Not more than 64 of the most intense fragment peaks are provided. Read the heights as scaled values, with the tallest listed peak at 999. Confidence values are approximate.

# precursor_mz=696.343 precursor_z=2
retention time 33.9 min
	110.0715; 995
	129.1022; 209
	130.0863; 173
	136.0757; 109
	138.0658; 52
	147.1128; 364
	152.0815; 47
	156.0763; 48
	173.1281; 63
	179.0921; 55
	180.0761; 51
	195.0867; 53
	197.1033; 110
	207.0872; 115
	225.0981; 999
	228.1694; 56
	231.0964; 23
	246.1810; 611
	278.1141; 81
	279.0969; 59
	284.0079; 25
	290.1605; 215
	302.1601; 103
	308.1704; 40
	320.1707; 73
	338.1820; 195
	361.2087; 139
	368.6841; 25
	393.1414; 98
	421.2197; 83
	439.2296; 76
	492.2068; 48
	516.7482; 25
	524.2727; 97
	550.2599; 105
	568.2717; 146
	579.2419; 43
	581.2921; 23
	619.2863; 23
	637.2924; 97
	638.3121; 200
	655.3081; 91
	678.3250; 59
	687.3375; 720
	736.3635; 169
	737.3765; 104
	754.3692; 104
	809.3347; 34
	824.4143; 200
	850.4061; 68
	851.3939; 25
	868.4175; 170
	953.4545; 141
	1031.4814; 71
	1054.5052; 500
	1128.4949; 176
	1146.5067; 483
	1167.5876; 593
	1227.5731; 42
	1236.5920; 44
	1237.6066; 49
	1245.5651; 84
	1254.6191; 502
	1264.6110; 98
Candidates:
1. HSITESVNYDVK	99%
Chemical formula: C60H94N16O22
Theoretical neutral mass: 1390.6729 Da
Bonds covered: 11 of 11
Order taken from the database: none
Marked peaks:
	110.0715; 995 (imm H)
	129.1022; 209 (y1-H2O)
	130.0863; 173 (y1-NH3)
	136.0757; 109 (imm Y)
	138.0658; 52 (?)
	147.1128; 364 (y1)
	152.0815; 47 (?)
	156.0763; 48 (?)
	173.1281; 63 (?)
	179.0921; 55 (?)
	180.0761; 51 (?)
	195.0867; 53 (?)
	197.1033; 110 (a2)
	207.0872; 115 (b2-H2O)
	225.0981; 999 (b2)
	228.1694; 56 (y2-H2O)
	231.0964; 23 (int. TE)
	246.1810; 611 (y2)
	278.1141; 81 (int. NY)
	279.0969; 59 (int. YD)
	284.0079; 25 (?)
	290.1605; 215 (?)
	302.1601; 103 (?)
	308.1704; 40 (?)
	320.1707; 73 (b3-H2O)
	338.1820; 195 (b3)
	361.2087; 139 (y3)
	368.6841; 25 (b7-H2O^2)
	393.1414; 98 (int. NYD)
	421.2197; 83 (b4-H2O)
	439.2296; 76 (b4)
	492.2068; 48 (int. VNYD)
	516.7482; 25 (?)
	524.2727; 97 (y4)
	550.2599; 105 (b5-H2O)
	568.2717; 146 (b5)
	579.2419; 43 (?)
	581.2921; 23 (?)
	619.2863; 23 (?)
	637.2924; 97 (b6-H2O)
	638.3121; 200 (y5)
	655.3081; 91 (b6)
	678.3250; 59 (?)
	687.3375; 720 (p-H2O^2)
	736.3635; 169 (b7-H2O)
	737.3765; 104 (y6)
	754.3692; 104 (b7)
	809.3347; 34 (?)
	824.4143; 200 (y7)
	850.4061; 68 (b8-H2O)
	851.3939; 25 (b8-NH3)
	868.4175; 170 (b8)
	953.4545; 141 (y8)
	1031.4814; 71 (b9)
	1054.5052; 500 (y9)
	1128.4949; 176 (b10-H2O)
	1146.5067; 483 (b10)
	1167.5876; 593 (y10)
	1227.5731; 42 (b11-H2O)
	1236.5920; 44 (?)
	1237.6066; 49 (?)
	1245.5651; 84 (b11)
	1254.6191; 502 (y11)
	1264.6110; 98 (?)

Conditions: Sample: Homo sapiens. Fragmentation by HCD.